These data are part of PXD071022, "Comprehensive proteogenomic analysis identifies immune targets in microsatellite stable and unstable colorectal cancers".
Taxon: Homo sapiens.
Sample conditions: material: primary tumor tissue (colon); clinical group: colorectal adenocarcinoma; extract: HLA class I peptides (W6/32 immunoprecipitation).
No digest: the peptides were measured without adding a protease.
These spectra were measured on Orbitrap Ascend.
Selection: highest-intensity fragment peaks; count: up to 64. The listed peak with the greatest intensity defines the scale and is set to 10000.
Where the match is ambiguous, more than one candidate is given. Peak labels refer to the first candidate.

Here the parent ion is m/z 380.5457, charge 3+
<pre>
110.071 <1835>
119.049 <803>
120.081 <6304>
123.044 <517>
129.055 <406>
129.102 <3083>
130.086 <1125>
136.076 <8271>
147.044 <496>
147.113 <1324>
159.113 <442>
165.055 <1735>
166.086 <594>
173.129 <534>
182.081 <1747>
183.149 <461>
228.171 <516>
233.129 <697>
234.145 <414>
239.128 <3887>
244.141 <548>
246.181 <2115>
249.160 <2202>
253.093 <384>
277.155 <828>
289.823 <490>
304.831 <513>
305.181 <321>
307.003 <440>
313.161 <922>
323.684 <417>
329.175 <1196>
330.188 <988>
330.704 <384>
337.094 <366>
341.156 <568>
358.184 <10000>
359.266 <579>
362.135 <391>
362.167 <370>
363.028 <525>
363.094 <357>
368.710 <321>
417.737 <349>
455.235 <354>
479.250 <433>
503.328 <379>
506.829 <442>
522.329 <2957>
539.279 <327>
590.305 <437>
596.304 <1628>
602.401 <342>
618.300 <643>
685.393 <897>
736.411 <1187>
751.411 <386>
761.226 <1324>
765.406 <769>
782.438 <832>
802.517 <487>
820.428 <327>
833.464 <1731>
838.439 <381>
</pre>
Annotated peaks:
y1	147.113
y2	246.181
y3	359.266
y4	522.329
y5	685.393
y6	782.438
b2	244.141
b3	358.184
b4	455.235
b5	618.300
y1-18	129.102
y1-17	130.086
y2-18	228.171
b3-17	341.156
a3	330.188
a5	590.305
int(YI-28)	249.160
int(YI)	277.155
immonium Y	136.076
Proposed peptide: RSNPYYIVK (confident, 99%)
PTMs: none
Mass error: +1.6 ppm
Matched intensity: 50%
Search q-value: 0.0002
Stretches of unproven order: R1-S2